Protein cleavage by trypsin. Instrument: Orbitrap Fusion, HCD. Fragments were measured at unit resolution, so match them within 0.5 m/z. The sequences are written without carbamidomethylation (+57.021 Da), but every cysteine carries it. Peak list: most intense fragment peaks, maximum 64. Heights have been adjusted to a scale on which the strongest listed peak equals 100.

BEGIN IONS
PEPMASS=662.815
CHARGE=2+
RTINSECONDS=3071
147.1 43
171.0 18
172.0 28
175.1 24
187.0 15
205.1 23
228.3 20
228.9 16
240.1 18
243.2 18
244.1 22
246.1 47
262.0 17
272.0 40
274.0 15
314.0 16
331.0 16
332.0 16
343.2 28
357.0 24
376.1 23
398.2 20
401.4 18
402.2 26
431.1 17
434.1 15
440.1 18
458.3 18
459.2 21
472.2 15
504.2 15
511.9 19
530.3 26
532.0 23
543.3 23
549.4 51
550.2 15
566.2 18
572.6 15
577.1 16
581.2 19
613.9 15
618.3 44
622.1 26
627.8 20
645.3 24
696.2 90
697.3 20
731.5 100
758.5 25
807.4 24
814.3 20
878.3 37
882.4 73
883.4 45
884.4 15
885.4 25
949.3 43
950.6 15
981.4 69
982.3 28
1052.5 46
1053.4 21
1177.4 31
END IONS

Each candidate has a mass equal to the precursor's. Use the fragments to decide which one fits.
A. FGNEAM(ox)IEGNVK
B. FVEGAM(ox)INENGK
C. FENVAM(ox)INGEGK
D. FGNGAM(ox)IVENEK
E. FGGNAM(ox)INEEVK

Selected: E, FGGNAM(ox)INEEVK.

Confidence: 99%
Fragment assignments:
147.1 → y1 +K
246.1 → y2 +V
504.2 → y4 +EE
618.3 → y5 +N
731.5 → y6 +I
878.3 → y7 +M(ox)
949.3 → y8 +A
1177.4 → y11 +GGN
205.1 → b2 +FG
262.0 → b3 +G
376.1 → b4 +N
187.0 → b2-H2O
244.1 → b3-H2O
577.1 → b6-NH3